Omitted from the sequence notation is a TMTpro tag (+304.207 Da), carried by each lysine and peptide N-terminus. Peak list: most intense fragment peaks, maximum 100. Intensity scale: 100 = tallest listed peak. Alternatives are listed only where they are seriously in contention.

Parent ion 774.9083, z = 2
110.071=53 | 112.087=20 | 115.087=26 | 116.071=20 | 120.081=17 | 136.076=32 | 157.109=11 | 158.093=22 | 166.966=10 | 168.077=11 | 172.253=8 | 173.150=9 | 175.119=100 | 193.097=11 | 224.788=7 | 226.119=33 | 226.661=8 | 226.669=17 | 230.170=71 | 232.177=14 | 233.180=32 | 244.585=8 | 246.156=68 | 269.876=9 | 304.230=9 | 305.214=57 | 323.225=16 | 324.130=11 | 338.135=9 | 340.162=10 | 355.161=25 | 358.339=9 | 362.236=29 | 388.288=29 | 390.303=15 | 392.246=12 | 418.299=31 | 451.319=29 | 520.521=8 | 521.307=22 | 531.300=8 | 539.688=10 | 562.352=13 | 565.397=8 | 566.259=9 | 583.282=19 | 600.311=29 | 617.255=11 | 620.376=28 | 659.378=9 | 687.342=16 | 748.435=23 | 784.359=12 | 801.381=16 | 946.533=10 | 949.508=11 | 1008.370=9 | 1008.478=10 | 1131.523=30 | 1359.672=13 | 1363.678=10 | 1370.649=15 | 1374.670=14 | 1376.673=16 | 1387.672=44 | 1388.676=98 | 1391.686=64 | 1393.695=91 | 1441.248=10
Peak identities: y1 (175.12); y2 (246.16); y5 (600.31); y6 (687.34); y7 (801.38); y10 (1131.52); y10^2+ (566.26); b1 (418.30); b2 (521.31); b3 (620.38); b4 (748.44); b6 (949.51); y1-18 (157.11); y1-17 (158.09); y5-17 (583.28); y7-17 (784.36); a1 (390.30); internal PQE (355.16); R-17 immonium (112.09); cleaved tag (305.21)
Assignment: LCVQNSPQEAR 99%
Modifications: only the fixed ones; Formula: C58[13C]7H110N18[15N]2O21S; Calculated mass: 1547.8051 Da; Precursor error: -1.9 ppm; Bond coverage: 8 of 10; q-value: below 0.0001; Source protein: Cleavage stimulation factor subunit 2 (CSTF2, P33240); Residues: 149-159; Species: Homo sapiens; Observed mass: 1547.802 Da

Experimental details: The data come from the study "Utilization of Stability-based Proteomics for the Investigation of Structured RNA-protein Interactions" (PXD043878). Biological source: Homo sapiens. The sample: strain: LNCaP; material: nuclear lysate. Enzyme used for proteolysis: trypsin. Run on Orbitrap Exploris 480, fragmented with HCD.